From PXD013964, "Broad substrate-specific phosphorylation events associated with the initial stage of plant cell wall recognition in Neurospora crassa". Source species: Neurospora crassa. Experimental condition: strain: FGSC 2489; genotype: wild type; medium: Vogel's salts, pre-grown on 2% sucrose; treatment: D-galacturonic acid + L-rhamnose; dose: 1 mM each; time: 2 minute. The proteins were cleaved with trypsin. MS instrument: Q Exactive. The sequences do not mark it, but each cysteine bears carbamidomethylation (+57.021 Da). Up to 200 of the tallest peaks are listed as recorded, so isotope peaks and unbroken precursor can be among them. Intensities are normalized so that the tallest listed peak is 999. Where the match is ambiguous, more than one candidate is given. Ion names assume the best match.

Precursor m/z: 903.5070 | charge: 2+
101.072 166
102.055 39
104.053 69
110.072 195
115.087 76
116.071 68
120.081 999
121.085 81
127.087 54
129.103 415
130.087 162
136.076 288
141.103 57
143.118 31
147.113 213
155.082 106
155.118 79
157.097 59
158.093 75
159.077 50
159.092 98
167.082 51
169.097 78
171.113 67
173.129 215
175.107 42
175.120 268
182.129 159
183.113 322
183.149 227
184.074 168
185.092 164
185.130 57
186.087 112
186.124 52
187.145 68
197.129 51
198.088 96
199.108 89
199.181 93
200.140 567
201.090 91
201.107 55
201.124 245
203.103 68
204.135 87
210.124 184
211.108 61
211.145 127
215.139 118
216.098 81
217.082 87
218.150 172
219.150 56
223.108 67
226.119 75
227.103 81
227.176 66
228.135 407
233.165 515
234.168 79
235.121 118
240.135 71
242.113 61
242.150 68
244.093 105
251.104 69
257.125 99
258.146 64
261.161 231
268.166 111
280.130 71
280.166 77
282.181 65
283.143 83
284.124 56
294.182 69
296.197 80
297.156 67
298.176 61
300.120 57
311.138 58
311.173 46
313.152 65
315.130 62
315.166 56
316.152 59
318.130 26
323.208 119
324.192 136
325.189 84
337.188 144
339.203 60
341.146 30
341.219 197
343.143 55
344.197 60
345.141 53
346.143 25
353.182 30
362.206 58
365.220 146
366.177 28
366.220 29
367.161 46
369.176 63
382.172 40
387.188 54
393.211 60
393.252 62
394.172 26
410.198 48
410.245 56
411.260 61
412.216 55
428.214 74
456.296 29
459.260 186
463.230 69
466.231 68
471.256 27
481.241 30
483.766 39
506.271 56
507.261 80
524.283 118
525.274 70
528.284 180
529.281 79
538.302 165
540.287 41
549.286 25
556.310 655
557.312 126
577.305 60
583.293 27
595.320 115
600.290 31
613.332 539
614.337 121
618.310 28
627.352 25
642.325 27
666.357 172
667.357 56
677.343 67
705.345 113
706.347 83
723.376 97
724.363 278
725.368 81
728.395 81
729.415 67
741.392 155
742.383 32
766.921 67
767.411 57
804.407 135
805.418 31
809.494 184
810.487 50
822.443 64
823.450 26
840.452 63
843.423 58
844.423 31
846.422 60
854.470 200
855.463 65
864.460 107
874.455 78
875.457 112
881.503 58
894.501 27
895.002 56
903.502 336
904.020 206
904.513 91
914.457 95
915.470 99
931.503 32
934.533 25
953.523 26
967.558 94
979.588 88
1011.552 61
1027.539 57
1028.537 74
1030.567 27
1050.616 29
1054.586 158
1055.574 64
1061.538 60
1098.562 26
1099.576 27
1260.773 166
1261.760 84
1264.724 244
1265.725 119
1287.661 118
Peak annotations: 147.113 = y1 +K, 204.135 = y2 +G, 362.206 = y4 +GT, 459.260 = y5 +P, 556.310 = y6 +P, 613.332 = y7 +G, 741.392 = y8 +Q, 854.470 = y9 +I, 967.558 = y10 +L, 1054.586 = y11 +S, 1264.724 = y13 +PL, 228.135 = b2 +QV, 341.219 = b3 +L, 129.103 = y1-H2O, 130.087 = y1-NH3, 186.124 = y2-H2O, 344.197 = y4-H2O, 538.302 = y6-H2O, 595.320 = y7-H2O, 723.376 = y8-H2O, 724.363 = y8-NH3, 210.124 = b2-H2O, 211.108 = b2-NH3, 323.208 = b3-H2O, 324.192 = b3-NH3, 410.245 = b4-H2O, 524.283 = b5-H2O, 822.443 = b8-NH3, 934.533 = b9-H2O, 101.072 = a1, 200.140 = a2, 894.501 = precursor-H2O 2+, 895.002 = precursor-NH3 2+, 198.088 = int(GTG-H2O), 216.098 = int(GTG), 280.166 = int(PLS-H2O), 283.143 = int(QGP), 297.156 = int(LSN-H2O), 298.176 = int(PLS), 313.152 = int(PGTG), 315.166 = int(LSN), 325.189 = int(NPL), 353.182 = int(PPGT), 411.260 = int(PLSL), 557.312 = y6 isotope, 614.337 = y7 isotope, 725.368 = y8-NH3 isotope, 823.450 = b8-NH3 isotope, 1265.725 = y13 isotope
Assignment: QVLSNPLSLIQGPPGTGK
Match confidence: almost certain
Modified residues: none; Formula: C80H136N22O25; Mass error: -2.9 ppm; Explained intensity: 35%; Backbone bonds with an ion: 13 of 17; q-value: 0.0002; Protein: Regulator of nonsense transcripts 1 homolog (2E4.130, Q9HEH1); Order taken from the database: Q1-V2, S4-N5, P6-L7, G15-T16